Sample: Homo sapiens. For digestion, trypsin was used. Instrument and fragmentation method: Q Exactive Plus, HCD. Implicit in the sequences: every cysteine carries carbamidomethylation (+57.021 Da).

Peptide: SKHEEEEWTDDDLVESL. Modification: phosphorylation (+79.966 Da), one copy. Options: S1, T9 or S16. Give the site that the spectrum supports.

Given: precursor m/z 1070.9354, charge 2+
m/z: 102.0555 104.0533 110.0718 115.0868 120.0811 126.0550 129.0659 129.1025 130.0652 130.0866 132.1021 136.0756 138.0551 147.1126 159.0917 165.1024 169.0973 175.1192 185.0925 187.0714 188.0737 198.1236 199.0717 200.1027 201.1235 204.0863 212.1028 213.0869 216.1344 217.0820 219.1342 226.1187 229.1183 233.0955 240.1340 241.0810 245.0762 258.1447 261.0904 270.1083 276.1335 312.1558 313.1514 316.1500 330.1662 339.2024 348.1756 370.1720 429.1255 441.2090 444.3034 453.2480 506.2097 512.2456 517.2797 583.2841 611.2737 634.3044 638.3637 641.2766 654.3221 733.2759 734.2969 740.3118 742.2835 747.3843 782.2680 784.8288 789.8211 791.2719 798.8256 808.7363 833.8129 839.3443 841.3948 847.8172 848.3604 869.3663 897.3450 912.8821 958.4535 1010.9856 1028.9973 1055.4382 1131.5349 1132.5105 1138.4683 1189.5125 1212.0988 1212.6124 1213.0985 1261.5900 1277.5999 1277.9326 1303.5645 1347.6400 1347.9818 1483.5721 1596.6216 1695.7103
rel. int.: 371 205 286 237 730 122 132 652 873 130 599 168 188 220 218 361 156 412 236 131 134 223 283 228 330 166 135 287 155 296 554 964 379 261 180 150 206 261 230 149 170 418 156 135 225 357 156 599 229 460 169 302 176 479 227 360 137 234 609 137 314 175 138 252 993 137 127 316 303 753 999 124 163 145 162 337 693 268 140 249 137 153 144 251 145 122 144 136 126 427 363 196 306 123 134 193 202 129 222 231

The modified residue is T9: SKHEEEEWT(ph)DDDLVESL. T9 fits y2 at 219.1342, b12 2+ at 791.2719 and b13 2+ at 847.8172; the alternative, S16, fails to. The evidence from b6 at 740.3118, b7 at 869.3663 and b8 at 1055.4382 fits T9 and not S1.

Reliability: very high
Assigned peaks: 132.1021 y1, 219.1342 y2, 348.1756 y3, 216.1344 b2, 611.2737 b5, 740.3118 b6, 869.3663 b7, 1055.4382 b8, 791.2719 b12 2+, 847.8172 b13 2+, 897.3450 b14 2+, 201.1235 y2-H2O, 330.1662 y3-H2O, 1303.5645 y11-H3PO4, 198.1236 b2-H2O, 1138.4683 b9-H3PO4, 1483.5721 b12-H3PO4, 742.2835 b12-H3PO4 2+, 782.2680 b12-H2O 2+, 1596.6216 b13-H3PO4, 798.8256 b13-H3PO4 2+, 1695.7103 b14-H3PO4, 848.3604 b14-H3PO4 2+, 912.8821 b15-H3PO4 2+, 583.2841 a5, 316.1500 int. VES, 102.0555 imm(E), 110.0718 imm(H), 159.0917 imm(W)